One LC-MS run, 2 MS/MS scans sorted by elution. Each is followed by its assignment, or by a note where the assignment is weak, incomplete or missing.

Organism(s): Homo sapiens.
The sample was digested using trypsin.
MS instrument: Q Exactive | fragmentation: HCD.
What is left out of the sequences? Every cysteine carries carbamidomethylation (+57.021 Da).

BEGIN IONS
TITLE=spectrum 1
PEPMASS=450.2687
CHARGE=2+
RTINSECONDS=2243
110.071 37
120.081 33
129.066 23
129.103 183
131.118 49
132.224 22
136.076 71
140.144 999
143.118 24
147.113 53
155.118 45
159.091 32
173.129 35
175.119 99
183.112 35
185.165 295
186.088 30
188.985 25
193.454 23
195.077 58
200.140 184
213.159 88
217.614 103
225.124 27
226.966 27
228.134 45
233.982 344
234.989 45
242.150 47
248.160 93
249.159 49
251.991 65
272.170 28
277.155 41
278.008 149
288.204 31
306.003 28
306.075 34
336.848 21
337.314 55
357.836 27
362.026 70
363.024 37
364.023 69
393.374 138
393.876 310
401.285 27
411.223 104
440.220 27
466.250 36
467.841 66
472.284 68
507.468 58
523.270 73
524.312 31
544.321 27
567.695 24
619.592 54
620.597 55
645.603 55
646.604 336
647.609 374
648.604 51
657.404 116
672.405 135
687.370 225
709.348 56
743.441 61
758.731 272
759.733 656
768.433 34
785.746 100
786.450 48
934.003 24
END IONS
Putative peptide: IVYLYTK
Confidence in the match: 0.90
Close rivals: none found
Calculated monoisotopic mass: 898.5164 Da
Precursor mass error: +7.2 ppm
Matched intensity: 16%
Bond coverage: 5 of 6
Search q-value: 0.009
Protein: Large ribosomal subunit protein eL34 (RPL34, P49207)
Location: 30-36
Ion assignments:
| m/z | ion |
|---|---|
| 147.113 | y1 |
| 248.160 | y2 |
| 411.223 | y3 |
| 524.312 | y4 |
| 687.370 | y5 |
| 213.159 | b2 |
| 129.103 | y1-H2O |
| 768.433 | y6-H2O |
| 185.165 | a2 |
| 136.076 | Imm-Y |

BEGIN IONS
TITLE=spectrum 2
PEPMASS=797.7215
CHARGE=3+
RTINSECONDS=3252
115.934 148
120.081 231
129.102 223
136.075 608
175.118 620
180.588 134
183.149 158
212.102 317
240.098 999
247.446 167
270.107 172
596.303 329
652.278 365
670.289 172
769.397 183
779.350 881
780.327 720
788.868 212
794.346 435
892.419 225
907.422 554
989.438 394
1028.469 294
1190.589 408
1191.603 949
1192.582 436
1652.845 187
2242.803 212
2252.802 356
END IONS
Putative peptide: not identified